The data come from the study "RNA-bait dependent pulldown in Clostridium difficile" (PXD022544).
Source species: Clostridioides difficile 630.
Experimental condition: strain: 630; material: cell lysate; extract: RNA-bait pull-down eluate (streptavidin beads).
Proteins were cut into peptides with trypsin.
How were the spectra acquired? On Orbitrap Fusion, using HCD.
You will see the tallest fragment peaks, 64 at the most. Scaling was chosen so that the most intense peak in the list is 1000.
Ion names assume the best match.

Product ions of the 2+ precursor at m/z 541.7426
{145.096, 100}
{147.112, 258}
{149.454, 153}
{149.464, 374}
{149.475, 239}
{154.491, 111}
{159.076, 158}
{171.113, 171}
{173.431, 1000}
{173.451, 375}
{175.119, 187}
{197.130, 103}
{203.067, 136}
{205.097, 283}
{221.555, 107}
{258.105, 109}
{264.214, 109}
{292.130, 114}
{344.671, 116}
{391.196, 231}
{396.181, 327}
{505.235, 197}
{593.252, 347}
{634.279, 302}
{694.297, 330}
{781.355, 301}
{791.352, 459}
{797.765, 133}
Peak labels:
| m/z | ion |
|---|---|
| 791.352 | y7 |
| 593.252 | y5 |
| 694.297 | y6 |
| 396.181 | y7²⁺ |
| 205.097 | b2 |
| 391.196 | y3 |
| 175.119 | y1 |
| 292.130 | b3 |
Suggested sequence: FGSPTSDSER
Estimated confidence: high, 99%
Modified residues: none
Molecular formula: C44H67N13O19
Calculated mass: 1081.4676 Da
Error: +2.8 ppm
Intensity explained: 33%
Protein: tRNA-binding protein (CD630_29640, Q184F3)
Position in protein: 162-171
Protein's organism: Clostridioides difficile